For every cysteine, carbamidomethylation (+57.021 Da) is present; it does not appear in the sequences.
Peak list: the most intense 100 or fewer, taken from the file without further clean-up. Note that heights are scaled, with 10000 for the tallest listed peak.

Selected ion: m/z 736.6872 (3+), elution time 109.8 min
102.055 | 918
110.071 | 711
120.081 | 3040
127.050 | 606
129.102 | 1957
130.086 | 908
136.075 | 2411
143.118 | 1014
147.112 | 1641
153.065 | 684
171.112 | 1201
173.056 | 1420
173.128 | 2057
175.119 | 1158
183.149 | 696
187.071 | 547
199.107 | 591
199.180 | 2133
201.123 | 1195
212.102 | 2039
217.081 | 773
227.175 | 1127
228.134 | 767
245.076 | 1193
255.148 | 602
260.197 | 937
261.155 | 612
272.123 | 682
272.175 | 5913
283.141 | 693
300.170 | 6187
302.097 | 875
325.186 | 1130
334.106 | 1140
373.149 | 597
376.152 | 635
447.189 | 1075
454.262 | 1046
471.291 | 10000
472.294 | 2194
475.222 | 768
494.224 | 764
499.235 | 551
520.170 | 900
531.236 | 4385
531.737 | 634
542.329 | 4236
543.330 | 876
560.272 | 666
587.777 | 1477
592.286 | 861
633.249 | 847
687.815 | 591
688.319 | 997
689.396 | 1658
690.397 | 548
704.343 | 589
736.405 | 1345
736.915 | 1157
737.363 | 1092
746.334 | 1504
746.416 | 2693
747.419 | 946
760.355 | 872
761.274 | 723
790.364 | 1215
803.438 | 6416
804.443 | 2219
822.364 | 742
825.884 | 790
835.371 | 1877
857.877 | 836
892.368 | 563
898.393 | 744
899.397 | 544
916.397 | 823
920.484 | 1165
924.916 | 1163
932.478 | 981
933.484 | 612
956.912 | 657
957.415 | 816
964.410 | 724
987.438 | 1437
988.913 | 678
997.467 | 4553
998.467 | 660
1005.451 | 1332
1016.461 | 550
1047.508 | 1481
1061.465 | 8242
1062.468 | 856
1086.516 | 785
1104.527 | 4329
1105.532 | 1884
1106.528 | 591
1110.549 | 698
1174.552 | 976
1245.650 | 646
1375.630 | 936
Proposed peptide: IID[+14.0157]GM[+15.9949]GESTAVGDEGGFAPNLK
Confidence: 0.60
Next best: IIDGM[+15.9949]GE[+14.0157]STAVGDEGGFAPNLK [0.25]
Labelled peaks under the best match:
| m/z | ion |
|---|---|
| 471.29 | y4 |
| 803.44 | y8 |
| 1104.53 | b11 |
| 542.33 | y5 |
| 120.08 | imm F |
| 746.42 | y7 |
| 804.44 | y8 13C |
| 472.29 | y4 13C |
| 199.18 | a2 |
| 129.10 | y1-H2O |
| 1105.53 | b11 13C |
| 689.40 | y6 |
| 147.11 | y1 |
| 746.33 | b7 |
| 1047.51 | y10 |
| 987.44 | b10-H2O |
| 1005.45 | b10 |
| 334.11 | int D[+14.0157]GM[+15.9949] |
| 325.19 | int PNL |
| 227.18 | b2 |
| 447.19 | int ID[+14.0157]GM[+15.9949] |
| 454.26 | y4-NH3 |
| 932.48 | y9 |
| 747.42 | y7 13C |
| 260.20 | y2 |
| 102.06 | imm E |
| 130.09 | y1-NH3 |
| 543.33 | y5 13C |
| 302.10 | int GDE |
| 916.40 | b9-H2O |
| 1086.52 | b11-H2O |
| 228.13 | int AVG |
| 283.14 | int APN |
| 272.12 | int VGD |
| 560.27 | b5 |
| 933.48 | y9 13C |
| 1106.53 | b11 13C2 |
| 690.40 | y6 13C |

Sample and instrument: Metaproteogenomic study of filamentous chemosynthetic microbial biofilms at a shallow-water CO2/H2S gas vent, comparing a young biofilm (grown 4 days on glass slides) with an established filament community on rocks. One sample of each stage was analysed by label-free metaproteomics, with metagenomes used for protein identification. Experimental condition: organism: microbial mat metagenome (Epsilon- and Gammaproteobacteria); material: filamentous microbial biofilm; setting: shallow-water marine gas vent, about 3 m depth; extract: total protein, Laemmli buffer and urea, in-gel trypsin digest; method: label-free nanoLC-MS/MS, C18, Q Exactive HF, data-dependent acquisition. Peptides were produced with trypsin as the protease.